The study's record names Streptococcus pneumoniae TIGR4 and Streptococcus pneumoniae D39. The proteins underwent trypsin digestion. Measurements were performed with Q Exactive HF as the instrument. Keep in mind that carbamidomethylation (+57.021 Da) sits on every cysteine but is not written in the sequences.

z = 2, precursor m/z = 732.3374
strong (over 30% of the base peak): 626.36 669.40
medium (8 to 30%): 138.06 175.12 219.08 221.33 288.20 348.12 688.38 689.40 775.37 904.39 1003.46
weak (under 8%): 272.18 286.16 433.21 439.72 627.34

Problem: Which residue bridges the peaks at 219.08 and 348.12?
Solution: The observed gap, 129.04, agrees with the residue mass of glutamate (E), 129.04.

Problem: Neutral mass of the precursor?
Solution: 1462.660 Da. Working: subtract the proton mass 1.00728 from the m/z, then multiply by 2.

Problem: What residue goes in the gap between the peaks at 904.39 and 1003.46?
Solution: It works out to 99.07, which fits valine (V) (residue mass 99.07).

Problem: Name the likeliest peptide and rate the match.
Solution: AM(ox)EIVENEEDLR
Confidence in the match: 0.99
Alternative assignments: -

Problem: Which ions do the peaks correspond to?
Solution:
175.12  y1
219.08  b2
288.20  y2
348.12  b3
775.37  y6
904.39  y7
1003.46  y8